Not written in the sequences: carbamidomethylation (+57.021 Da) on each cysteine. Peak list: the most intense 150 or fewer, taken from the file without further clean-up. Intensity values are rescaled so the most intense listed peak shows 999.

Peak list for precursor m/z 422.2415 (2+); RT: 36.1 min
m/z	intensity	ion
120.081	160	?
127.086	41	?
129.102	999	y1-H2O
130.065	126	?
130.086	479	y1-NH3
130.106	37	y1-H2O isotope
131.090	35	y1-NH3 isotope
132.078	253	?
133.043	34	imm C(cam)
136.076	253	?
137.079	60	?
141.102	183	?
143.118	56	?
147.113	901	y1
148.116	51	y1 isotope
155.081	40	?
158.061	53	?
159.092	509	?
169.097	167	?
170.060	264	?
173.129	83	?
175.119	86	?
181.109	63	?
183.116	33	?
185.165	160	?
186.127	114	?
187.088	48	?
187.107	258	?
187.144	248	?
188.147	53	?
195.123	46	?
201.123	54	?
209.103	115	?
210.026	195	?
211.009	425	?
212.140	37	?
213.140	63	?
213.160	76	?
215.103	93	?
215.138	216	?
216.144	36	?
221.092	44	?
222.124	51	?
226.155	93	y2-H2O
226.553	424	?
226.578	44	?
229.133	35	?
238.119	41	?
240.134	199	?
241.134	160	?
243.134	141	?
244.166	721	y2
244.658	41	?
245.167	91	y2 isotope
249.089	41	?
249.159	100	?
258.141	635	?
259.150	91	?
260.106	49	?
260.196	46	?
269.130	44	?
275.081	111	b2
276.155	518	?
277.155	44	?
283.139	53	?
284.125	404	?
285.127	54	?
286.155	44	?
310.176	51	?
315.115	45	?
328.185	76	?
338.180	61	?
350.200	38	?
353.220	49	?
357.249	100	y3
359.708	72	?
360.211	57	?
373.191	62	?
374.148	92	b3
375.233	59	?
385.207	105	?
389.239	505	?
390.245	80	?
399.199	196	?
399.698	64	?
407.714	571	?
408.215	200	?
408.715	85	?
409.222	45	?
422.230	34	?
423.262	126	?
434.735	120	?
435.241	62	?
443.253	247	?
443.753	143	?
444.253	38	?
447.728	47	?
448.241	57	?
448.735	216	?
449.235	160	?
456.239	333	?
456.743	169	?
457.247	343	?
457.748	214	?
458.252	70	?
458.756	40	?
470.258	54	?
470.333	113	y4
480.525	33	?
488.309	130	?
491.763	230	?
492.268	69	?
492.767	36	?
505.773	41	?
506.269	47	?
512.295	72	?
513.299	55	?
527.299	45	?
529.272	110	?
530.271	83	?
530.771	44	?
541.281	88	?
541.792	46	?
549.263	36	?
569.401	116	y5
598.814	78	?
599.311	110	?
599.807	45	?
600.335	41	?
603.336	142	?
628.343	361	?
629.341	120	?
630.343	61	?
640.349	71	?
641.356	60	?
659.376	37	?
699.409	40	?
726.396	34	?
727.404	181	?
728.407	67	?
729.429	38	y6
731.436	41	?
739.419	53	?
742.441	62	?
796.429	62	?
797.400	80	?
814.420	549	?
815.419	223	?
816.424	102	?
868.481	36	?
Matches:
1) NCVLLPK 0.45
2) NCVLIPK 0.45
The sequence fits with Ile and with Leu.
Measured neutral mass: 842.468 Da

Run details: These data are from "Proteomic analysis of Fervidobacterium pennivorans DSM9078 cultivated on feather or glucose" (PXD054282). The analysed material came from Fervidobacterium pennivorans DSM 9078. Recorded for this sample: strain: DSM 9078; genome: CP003260. The protease used was trypsin. The peptides were measured on Orbitrap Exploris 480.